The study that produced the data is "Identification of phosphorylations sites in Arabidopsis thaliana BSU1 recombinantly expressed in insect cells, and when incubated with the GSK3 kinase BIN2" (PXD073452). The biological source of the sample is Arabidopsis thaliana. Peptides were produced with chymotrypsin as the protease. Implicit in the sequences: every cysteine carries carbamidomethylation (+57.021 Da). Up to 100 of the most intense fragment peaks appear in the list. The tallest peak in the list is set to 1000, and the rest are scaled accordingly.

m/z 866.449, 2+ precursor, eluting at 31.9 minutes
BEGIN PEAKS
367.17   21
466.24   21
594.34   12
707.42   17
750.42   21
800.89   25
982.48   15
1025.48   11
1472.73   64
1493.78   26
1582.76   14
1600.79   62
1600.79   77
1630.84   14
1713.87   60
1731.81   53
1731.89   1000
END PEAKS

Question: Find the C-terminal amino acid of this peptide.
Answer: Leucine or isoleucine, symbol L/I.

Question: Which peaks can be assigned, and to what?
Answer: y7 at 750.42 | y9 at 1025.48 | y13 at 1493.78 | y14 at 1630.84 | b3 at 367.17 | b4 at 466.24 | b5 at 594.34 | b6 at 707.42 | b8 at 982.48 | b13 at 1472.73 | b14 at 1600.79 | b14^2 at 800.89 | b14-18 at 1582.76 | precursor at 1731.89

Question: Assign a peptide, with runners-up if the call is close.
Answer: THQVKICDFGSAKQL
Estimated confidence: secure

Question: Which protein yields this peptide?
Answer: Shaggy-related protein kinase eta (ASK7, Q39011), residues 177 to 191 (shared; other genes: 3).